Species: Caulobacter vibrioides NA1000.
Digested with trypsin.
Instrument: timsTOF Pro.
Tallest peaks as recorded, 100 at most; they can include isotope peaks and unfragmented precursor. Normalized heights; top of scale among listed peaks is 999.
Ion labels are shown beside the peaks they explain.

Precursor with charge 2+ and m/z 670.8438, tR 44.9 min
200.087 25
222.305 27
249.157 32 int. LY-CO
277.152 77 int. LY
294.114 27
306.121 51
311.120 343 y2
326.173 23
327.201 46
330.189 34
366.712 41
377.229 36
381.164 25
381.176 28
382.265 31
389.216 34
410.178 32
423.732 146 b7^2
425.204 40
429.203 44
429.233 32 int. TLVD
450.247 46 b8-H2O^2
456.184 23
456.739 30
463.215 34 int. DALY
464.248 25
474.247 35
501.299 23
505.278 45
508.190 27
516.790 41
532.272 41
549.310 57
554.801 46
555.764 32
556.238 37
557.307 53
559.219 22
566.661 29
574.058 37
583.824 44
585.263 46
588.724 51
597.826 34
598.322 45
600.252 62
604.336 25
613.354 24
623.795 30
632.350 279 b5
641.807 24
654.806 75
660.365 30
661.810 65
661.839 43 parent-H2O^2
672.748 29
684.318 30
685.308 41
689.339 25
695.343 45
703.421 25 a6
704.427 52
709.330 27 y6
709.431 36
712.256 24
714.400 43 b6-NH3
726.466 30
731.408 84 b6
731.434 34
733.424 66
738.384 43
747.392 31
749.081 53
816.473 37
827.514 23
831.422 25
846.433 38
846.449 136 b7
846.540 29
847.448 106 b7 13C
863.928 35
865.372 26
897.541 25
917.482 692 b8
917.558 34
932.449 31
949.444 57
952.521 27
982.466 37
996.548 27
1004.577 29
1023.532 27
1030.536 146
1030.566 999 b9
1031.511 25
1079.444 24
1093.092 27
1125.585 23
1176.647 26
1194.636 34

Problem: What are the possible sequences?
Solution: RFNTLVDALYE (probable, 95%)

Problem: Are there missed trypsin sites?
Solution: Yes: after R1 (1 in all).

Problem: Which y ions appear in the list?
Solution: y2 and y6.

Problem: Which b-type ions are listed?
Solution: b5, b6, b7, b8 and b9.

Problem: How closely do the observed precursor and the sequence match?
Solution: m/z (calc) = 670.8459; error = -3.1 ppm.